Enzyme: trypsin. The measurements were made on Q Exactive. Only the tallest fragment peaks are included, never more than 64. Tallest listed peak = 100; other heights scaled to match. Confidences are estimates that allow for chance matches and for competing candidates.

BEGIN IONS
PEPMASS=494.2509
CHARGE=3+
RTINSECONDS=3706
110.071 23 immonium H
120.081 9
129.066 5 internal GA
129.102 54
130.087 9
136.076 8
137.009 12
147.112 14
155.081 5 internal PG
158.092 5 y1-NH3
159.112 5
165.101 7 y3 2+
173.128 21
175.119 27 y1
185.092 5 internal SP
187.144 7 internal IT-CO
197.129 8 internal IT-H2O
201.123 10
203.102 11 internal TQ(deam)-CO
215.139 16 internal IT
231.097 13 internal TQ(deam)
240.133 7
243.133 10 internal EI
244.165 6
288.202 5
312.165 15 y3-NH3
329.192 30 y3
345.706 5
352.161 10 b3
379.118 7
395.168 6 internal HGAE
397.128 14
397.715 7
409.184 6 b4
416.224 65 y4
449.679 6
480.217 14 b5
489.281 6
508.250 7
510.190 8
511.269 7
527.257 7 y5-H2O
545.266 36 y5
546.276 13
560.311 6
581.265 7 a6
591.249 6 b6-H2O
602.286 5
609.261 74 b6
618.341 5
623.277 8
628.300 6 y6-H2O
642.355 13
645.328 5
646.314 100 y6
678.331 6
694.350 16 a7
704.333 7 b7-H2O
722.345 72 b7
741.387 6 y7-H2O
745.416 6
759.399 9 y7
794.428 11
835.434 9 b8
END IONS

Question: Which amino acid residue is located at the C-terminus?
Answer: Arginine, i.e. R.

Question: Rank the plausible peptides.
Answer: VDHGAEIITQ(deam)SPGR, probability 99%

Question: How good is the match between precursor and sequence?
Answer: A theoretical m/z of 494.2512 puts the error at -0.6 ppm.

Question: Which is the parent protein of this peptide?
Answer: Microtubule-associated protein (MAP2, F6Y384, Macaca mulatta), residues 1772 to 1785; the same sequence is also encoded elsewhere (other genes: 1).

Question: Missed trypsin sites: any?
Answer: None.

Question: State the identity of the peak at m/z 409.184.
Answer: The peak at m/z 409.184 is b4: the first 4 residues (VDHG), charge 1+.